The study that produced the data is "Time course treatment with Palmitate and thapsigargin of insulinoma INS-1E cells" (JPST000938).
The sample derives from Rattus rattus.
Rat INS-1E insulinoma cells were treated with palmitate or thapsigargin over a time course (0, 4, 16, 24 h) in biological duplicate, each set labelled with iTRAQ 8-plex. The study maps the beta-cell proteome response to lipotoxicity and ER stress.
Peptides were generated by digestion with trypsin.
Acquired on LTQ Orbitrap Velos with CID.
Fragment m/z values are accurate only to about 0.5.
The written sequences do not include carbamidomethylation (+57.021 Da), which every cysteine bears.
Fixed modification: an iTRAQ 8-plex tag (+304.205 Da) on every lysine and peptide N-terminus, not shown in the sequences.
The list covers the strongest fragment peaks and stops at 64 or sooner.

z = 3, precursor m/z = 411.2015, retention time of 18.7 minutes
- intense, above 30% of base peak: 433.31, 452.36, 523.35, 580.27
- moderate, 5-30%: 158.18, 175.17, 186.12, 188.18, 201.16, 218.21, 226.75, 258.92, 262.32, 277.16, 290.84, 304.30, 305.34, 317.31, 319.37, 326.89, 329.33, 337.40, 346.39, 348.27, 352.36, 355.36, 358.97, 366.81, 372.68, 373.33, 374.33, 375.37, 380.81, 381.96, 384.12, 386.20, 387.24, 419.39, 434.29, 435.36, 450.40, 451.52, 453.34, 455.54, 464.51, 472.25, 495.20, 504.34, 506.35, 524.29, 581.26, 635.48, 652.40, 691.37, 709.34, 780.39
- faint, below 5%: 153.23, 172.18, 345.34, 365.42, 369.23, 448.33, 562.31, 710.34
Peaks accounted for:
175.17	y1
304.30	y2
433.31	y3
580.27	y4
290.84	y4^2
709.34	y5
355.36	y5^2
780.39	y6
452.36	b1
523.35	b2
652.40	b3
158.18	y1-NH3
562.31	y4-H2O
691.37	y5-H2O
434.29	y3+i
453.34	b1+i
524.29	b2+i
581.26	y4+i
710.34	y5+i
Shortlist: {"FAEM[Oxidation]EER": 0.99}
Calculated mass: 1230.5857 Da | Matched intensity: 51% | Backbone bonds with an ion: 6 of 6 | Protein match: Chromodomain-helicase-DNA-binding protein 4 (Chd4, E9PU01) | Protein positions: 605-611 | Observed mass: 1230.583 Da